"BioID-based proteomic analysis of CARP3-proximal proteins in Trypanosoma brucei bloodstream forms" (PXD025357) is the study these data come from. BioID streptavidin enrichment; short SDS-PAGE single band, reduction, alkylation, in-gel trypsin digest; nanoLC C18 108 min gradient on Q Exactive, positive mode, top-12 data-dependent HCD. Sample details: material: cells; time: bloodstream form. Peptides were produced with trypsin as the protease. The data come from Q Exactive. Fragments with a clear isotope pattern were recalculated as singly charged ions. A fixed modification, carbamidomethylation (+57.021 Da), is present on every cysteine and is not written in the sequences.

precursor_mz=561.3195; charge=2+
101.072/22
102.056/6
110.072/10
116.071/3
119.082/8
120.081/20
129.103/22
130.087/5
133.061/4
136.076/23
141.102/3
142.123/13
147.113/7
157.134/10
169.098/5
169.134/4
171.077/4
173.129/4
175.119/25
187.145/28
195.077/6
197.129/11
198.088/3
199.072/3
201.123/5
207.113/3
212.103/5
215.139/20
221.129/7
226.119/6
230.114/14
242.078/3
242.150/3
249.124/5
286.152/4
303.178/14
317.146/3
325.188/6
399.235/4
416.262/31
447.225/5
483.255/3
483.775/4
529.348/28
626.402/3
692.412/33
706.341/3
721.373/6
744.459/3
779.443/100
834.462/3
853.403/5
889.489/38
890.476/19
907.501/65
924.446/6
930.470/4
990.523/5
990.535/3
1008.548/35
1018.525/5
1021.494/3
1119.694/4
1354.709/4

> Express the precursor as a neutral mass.
It comes to 1120.624 Da, via (m/z − 1.00728) × 2.

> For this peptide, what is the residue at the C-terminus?
The residue is arginine (R).

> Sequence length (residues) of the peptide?
Its length is 9 residues.

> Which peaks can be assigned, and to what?
779.443 y6
907.501 y7
889.489 y7-H2O
1008.548 y8
692.412 y5
416.262 y3
529.348 y4
187.145 a2
175.119 y1
136.076 immonium Y
101.072 immonium Q
215.139 b2
890.476 y7-NH3
303.178 y2
230.114 int(TQ)
197.129 b2-H2O
325.188 b3-H2O
212.103 int(TQ-H2O)
286.152 y2-NH3
399.235 y3-NH3
990.535 y8-H2O
317.146 int(TQS)
242.150 int(LQ)

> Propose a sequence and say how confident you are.
ITQSYILQR [firm]

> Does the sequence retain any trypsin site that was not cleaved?
Missed cleavages: none.

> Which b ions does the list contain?
b2.

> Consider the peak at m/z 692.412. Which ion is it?
m/z 692.412, ion y5, the last 5 residues (YILQR), charge 1+.

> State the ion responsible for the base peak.
The peak at m/z 779.443 comes from y6, that is, the last 6 residues (SYILQR), charge 1+.